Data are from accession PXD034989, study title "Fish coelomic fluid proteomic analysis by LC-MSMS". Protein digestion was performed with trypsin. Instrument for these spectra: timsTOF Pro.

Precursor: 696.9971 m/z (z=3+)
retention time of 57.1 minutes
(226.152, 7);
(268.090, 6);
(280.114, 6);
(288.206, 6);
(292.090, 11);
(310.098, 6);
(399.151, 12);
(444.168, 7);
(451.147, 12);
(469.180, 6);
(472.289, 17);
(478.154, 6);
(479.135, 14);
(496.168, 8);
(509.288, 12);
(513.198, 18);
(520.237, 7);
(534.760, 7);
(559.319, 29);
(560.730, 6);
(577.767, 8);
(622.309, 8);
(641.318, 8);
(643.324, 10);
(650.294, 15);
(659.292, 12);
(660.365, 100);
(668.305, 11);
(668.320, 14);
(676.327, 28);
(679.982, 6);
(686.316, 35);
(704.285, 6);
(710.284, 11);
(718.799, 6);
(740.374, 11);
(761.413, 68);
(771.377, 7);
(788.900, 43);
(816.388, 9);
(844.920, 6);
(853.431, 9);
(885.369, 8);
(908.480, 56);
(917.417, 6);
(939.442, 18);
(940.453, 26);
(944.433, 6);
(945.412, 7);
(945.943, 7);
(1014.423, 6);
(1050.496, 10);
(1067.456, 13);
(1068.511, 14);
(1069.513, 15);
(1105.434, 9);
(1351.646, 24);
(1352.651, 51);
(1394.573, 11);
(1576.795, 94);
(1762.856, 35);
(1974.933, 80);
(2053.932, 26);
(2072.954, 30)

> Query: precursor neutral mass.
Computed: 2087.969 Da. Method: (m/z − 1.00728) × 3.

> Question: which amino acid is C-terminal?
Arginine (R).

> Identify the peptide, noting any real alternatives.
NPDGEPKPWC(cam)FTTSPSIR
Estimated confidence: confident
Not ruled out: none found

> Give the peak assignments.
[(288.206, "y2"), (399.151, "int(PDGE)"), (444.168, "int(PWC(cam))"), (472.289, "y4"), (496.168, "b5-NH3"), (509.288, "int(PKPW)"), (513.198, "b5"), (534.760, "y9++"), (559.319, "y5"), (660.365, "y6"), (676.327, "y11++"), (740.374, "y12++"), (761.413, "y7"), (788.900, "y13++"), (816.388, "int(PKPWC(cam)F)"), (853.431, "y14++"), (908.480, "y8"), (939.442, "y16++"), (1050.496, "y9-H2O"), (1068.511, "y9"), (1069.513, "y9 13C"), (1351.646, "y11"), (1576.795, "y13"), (1762.856, "y15"), (1974.933, "y17")]

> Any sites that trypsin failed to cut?
No missed cleavages.

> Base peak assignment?
The annotation at m/z 660.365 is y6, which stands for the last 6 residues (TSPSIR), charge 1+.

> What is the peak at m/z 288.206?
m/z 288.206, ion y2, the last 2 residues (IR), charge 1+.